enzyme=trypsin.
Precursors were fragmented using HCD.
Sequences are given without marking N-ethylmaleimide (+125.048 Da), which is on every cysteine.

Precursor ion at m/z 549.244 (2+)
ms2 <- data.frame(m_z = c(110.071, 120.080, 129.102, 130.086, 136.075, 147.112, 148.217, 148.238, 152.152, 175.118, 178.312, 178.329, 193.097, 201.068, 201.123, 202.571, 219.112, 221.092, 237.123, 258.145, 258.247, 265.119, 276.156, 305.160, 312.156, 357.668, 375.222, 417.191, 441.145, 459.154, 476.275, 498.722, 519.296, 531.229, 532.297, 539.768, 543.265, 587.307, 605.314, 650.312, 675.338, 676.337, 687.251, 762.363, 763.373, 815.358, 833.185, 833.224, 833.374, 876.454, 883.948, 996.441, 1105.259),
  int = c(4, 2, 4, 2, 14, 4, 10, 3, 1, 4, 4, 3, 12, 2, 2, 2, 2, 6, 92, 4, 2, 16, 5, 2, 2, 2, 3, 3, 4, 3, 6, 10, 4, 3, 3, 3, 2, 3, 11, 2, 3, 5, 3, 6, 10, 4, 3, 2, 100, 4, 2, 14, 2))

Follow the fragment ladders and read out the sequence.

Precursor at m/z 549.244 and 2+, hence neutral mass 1096.473 Da.

y ladder as read from the C-terminus, with water plus a proton (19.018) as the base:
y1 147.112: +128.094 = K
y2 276.156: +129.044 = E
y3 375.222: +99.066 = V
y4 476.275: +101.053 = T
y5 605.314: +129.039 = E
y6 833.374: +228.060 = C(+125.05)
y7 996.441: +163.067 = Y
From the last y ion up to MH+: 101.04 = T

Spectrum assigned to TYCETVEK (calc. 1096.475 Da).

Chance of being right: 99%
Identified fragments: 147.112 y1, 276.156 y2, 375.222 y3, 476.275 y4, 605.314 y5, 833.374 y6, 417.191 y6^2, 996.441 y7, 498.722 y7^2, 265.119 b2, 129.102 y1-H2O, 130.086 y1-NH3, 258.145 y2-H2O, 587.307 y5-H2O, 815.358 y6-H2O, 237.123 a2, 201.123 int TV, 441.145 int CET-H2O, 459.154 int CET, 136.075 imm(Y)